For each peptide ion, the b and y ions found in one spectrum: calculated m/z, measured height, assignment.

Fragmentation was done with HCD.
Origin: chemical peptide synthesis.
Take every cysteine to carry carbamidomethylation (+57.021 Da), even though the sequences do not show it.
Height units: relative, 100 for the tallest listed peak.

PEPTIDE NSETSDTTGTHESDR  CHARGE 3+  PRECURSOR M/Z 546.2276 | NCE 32
175.119 33 y1
202.082 28 b2
322.143 11 y5++
372.667 9 y6++
377.178 29 y3
451.702 16 y8++
502.226 61 y9++
506.221 16 y4
519.205 10 b5
559.739 46 y10++
603.255 100 y11++
643.279 33 y5
653.779 88 y12++
718.300 14 y13++
744.327 15 y6
801.349 57 y7
902.396 32 y8
1003.444 35 y9

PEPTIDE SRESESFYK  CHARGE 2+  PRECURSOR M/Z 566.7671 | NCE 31
147.113 46 y1
244.140 1 b2
310.176 40 y2
338.648 1 b6++
373.183 2 b3
412.183 1 b7++
457.245 5 y3
460.215 1 b4
544.277 10 y4
589.258 17 b5
676.290 37 b6
760.351 3 y6
823.358 100 b7
889.394 7 y7
986.421 47 b8

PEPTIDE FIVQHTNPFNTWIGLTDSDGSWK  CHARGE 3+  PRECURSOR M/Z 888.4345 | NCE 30
147.113 3 y1
261.160 13 b2
333.192 7 y2
360.228 3 b3
420.224 4 y3
420.722 3 b7++
469.248 5 b8++
477.246 23 y4
488.287 2 b4
542.782 4 b9++
589.788 2 y11++
592.273 6 y5
599.804 9 b10++
625.346 4 b5
650.328 22 b11++
679.305 16 y6
726.393 7 b6
743.367 2 b12++
794.332 18 y7
799.909 1 b13++
828.420 1 b14++
840.436 24 b7
895.379 32 y8
912.434 2 y16++
937.489 3 b8
1008.463 13 y9
1065.485 100 y10
1084.557 10 b9
1178.569 35 y11
1198.600 10 b10
1299.648 14 b11
1364.648 7 y12
1465.696 3 y13
1485.727 4 b12
1579.739 2 y14